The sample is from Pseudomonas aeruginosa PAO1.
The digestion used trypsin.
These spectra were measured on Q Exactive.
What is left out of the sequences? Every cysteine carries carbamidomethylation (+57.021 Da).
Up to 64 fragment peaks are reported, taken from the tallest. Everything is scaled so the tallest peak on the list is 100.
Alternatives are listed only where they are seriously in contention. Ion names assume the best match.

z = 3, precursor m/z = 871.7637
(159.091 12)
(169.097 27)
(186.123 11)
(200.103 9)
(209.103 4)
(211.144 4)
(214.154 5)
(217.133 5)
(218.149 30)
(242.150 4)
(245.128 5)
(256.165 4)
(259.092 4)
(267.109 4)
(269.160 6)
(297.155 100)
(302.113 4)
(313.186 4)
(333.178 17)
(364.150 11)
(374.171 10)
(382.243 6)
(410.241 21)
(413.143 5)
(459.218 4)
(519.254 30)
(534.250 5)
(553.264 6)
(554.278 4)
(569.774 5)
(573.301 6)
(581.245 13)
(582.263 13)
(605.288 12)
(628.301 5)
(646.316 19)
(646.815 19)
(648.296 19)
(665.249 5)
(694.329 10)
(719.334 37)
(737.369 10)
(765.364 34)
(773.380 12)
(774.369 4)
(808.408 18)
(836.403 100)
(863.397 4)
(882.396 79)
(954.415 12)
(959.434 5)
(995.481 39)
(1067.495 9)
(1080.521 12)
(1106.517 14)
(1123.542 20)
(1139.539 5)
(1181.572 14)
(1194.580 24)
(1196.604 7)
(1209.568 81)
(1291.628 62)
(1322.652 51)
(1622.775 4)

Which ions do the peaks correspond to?
- y2, 218.15
- y3, 333.18
- y4, 519.25
- y5, 648.30
- y6, 719.33
- y7, 882.40
- y8, 995.48
- y9, 1123.54
- y10, 1194.58
- y11, 1291.63
- y11(2+), 646.32
- b3, 256.17
- b4, 313.19
- b6, 628.30
- b7, 765.36
- b8, 836.40
- b10, 1080.52
- b11, 1209.57
- b11(2+), 605.29
- b12, 1322.65
- y9-NH3, 1106.52
- y9-H2O(2+), 553.26
- a7, 737.37
- a8, 808.41
- a11, 1181.57
- int(AP), 169.10
- int(AQ), 200.10
- int(HA), 209.10
- int(IP), 211.14
- int(QI-CO), 214.15
- int(PF-CO), 217.13
- int(QI), 242.15
- int(PF), 245.13
- int(EH), 267.11
- int(PAQ), 297.16
- int(WD), 302.11
- int(YAE), 364.15
- int(PFE), 374.17
- int(IPAQ), 410.24
- int(PAQIY), 573.30
- imm W, 159.09
- y11(2+) 13C, 646.82

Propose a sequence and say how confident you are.
  AALGWEHAPFEIPAQIYAEWDAK, probability 0.99

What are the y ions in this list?
y2, y3, y4, y5, y6, y7, y8, y9, y10 and y11.